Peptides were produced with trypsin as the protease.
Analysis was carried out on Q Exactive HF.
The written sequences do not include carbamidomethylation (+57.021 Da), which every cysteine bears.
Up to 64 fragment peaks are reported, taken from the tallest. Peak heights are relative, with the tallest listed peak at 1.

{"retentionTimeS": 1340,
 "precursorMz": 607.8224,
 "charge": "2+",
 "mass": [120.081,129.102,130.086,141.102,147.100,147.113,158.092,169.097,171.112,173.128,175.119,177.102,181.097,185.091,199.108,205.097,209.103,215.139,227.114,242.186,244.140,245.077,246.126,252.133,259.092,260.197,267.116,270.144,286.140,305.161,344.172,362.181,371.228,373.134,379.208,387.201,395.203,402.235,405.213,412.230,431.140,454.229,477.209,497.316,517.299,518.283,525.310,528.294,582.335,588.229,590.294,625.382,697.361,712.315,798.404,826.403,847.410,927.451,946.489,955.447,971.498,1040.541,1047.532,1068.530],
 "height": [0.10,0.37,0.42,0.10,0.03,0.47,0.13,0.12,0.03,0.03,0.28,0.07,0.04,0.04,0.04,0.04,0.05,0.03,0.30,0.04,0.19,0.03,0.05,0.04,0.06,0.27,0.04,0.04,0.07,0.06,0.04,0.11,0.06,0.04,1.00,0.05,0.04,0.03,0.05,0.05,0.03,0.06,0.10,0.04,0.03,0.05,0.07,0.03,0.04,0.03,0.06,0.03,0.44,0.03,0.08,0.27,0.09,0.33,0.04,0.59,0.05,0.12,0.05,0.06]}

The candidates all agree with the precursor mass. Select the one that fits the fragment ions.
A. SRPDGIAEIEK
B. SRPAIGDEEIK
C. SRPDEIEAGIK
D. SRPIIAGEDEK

Selected: B, SRPAIGDEEIK.

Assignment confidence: firm
Peak assignments: b9 955.447, y1 147.113, b7 697.361, y1-NH3 130.086, y1-H2O 129.102, a9 927.451, b2-NH3 227.114, b8 826.403, y2 260.197, b2 244.140, a10 1040.541, internal PA 169.097, internal PA-CO 141.102, a8 798.404, b5 525.310, internal IGD 286.140, internal EE 259.092, y3-H2O 371.228, b10 1068.530, internal PAIGD 454.229, b4 412.230, y9 971.498, y4 518.283, y2-H2O 242.186, a5 497.316, b6 582.335, b4-NH3 395.203, internal IG 171.112, internal GDEE 431.140, internal DE 245.077